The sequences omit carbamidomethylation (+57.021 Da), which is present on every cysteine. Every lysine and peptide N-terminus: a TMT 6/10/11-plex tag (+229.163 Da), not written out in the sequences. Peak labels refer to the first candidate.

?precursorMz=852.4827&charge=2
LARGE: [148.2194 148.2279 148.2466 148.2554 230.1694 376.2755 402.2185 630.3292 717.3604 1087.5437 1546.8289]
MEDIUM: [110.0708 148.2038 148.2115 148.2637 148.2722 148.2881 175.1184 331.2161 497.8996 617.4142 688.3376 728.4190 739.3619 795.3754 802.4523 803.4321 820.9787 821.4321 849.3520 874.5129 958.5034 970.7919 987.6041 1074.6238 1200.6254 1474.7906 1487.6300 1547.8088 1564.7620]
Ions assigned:
cleaved tag 230.17
y1 376.28
b2 402.22
y3 617.41
b4 630.33
b5 717.36
y5 874.51
b7 958.50
y6 987.60
y7 1074.62
b8 1087.54
b9 1200.63
Ranked matches:
1. GDVESIQEIQK (99%)
Modified residues: only the fixed ones; Elemental formula: C68[13C]8H128N16[15N]2O25; Monoisotopic mass: 1702.9507 Da; Precursor mass error: +0.1 ppm; Intensity explained: 40%; Observed mass: 1702.951 Da; Order not shown by the fragments: G1-D2, V3-E4

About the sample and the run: Organism of origin: Felis catus. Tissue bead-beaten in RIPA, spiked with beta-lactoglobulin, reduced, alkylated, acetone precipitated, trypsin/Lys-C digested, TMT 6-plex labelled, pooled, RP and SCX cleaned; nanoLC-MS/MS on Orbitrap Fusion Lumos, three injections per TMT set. Conditions of this sample: material: kidney cortex. The digesting enzyme was trypsin. Note that the instrument was Orbitrap Fusion Lumos.